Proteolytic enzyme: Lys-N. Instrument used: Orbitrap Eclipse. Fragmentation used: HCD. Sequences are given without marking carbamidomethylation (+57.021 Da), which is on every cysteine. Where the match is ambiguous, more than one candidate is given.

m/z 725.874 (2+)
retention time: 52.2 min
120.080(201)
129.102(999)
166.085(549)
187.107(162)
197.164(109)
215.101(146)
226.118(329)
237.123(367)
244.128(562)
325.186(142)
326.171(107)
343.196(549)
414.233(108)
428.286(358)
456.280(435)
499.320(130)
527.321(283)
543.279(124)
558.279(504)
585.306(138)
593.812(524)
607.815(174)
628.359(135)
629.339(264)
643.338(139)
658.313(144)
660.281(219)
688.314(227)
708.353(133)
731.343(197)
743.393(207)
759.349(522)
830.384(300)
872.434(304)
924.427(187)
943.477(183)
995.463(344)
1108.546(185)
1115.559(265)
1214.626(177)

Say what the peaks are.
166.085 [y1], 237.123 [y2], 708.353 [y6], 924.427 [y8], 995.463 [y9], 1108.546 [y10], 244.128 [b2], 343.196 [b3], 456.280 [b4], 527.321 [b5], 628.359 [b6], 743.393 [b7], 1115.559 [b10], 558.279 [b10++], 1214.626 [b11], 607.815 [b11++], 643.338 [b12++], 226.118 [b2-H2O], 325.186 [b3-H2O], 326.171 [b3-NH3], 428.286 [a4], 499.320 [a5], 187.107 [int. DV-CO], 215.101 [int. DV], 120.080 [immonium F]

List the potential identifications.
KDVIATDKEDVAF 0.99

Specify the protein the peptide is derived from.
Malate dehydrogenase, cytoplasmic (MDH1, P40925), residues 66 to 78.

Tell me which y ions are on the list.
y1, y2, y6, y8, y9 and y10.

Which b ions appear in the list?
b2, b3, b4, b5, b6, b7, b10, b11 and b12.

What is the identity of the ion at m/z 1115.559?
m/z 1115.559 is labelled b10, which refers to the first 10 residues (KDVIATDKED), charge 1+.